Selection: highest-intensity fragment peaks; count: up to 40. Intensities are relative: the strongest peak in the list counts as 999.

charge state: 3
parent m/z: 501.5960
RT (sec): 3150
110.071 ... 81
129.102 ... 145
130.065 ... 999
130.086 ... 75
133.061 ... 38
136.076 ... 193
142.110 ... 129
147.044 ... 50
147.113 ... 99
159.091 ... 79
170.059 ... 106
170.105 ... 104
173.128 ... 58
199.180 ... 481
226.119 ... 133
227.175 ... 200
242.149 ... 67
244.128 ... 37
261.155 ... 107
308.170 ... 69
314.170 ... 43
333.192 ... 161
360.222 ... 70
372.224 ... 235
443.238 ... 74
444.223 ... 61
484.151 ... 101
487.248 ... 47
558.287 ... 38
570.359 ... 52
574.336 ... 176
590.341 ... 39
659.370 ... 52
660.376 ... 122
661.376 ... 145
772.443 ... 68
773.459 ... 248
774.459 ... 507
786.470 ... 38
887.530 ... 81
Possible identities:
* AVHYNGSSLLQWK - fairly high
Calculated mass: 1501.7678 Da | Mass error: -1.1 ppm | Bonds covered: 5 of 12 | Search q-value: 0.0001 | Source protein: HECT domain E3 ubiquitin protein ligase 4 (Hectd4, E9Q2E4) | Position in protein: 2467-2479 | Organism: Mus musculus | Order taken from the database: A1-H3, Y4-S7, S8-L9, L10-Q11
Annotated peaks:
110.07,Imm-H
129.10,y1-H2O
130.09,y1-NH3
136.08,Imm-Y
147.11,y1
159.09,Imm-W
308.17,b3
333.19,y2
443.24,y3-H2O
444.22,y3-NH3
574.34,y4
774.46,y6

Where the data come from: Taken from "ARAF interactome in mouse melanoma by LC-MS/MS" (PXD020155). The origin of the sample is Mus musculus. The sample: strain: NRAS-mutated mouse melanoma cells; material: cultured melanoma cells; medium: HAM F-12 with 10% fetal bovine serum; extract: anti-ARAF immunoprecipitation, on-bead tryptic digest. The proteins underwent trypsin digestion. Peptides were fragmented with HCD and the spectra were recorded on Q Exactive HF-X.